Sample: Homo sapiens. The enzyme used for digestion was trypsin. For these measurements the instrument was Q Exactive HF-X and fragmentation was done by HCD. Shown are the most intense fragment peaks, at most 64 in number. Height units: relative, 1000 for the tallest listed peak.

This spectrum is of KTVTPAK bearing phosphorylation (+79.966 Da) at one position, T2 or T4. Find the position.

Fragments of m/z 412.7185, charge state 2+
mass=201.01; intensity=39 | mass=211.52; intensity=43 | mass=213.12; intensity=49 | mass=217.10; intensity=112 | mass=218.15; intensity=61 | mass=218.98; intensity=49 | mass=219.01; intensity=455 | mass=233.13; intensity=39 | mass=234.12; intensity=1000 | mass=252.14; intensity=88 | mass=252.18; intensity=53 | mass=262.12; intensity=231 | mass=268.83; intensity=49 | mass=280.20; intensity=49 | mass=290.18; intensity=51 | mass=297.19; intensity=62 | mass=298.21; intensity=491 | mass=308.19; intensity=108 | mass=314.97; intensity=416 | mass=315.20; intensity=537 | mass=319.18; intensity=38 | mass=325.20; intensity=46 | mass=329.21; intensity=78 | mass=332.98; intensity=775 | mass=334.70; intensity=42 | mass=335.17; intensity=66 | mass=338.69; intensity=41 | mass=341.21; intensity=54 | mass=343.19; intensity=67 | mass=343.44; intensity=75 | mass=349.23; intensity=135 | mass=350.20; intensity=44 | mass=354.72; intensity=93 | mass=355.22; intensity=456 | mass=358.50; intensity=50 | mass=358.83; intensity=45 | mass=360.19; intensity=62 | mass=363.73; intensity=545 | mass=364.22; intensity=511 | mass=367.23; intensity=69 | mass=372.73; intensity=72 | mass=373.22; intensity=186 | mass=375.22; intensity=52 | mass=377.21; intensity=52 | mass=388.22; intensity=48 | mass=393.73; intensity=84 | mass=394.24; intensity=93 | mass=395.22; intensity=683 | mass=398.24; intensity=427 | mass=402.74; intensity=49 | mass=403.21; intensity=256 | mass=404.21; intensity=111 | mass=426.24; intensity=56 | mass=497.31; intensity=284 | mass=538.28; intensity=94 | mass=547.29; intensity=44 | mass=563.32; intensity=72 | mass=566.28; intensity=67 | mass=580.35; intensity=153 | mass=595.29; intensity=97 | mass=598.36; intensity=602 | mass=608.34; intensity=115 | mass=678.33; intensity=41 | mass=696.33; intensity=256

Modification site T4, peptide KTVT(+79.97)PAK. T4 fits b3 at 329.21 and y5 at 595.29; the alternative, T2, fails to.

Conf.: 99%
Peak labels: {"b2-NH3": 213.12, "y2": 218.15, "y3-H2O": 297.19, "y3": 315.20, "b3": 329.21, "precursor-H3PO4^2+": 363.73, "y4-H3PO4": 398.24, "precursor-NH3^2+": 404.21, "y5-H3PO4": 497.31, "b6-H3PO4": 580.35, "y5": 595.29, "y6-H3PO4": 598.36, "b6": 678.33, "y6": 696.33}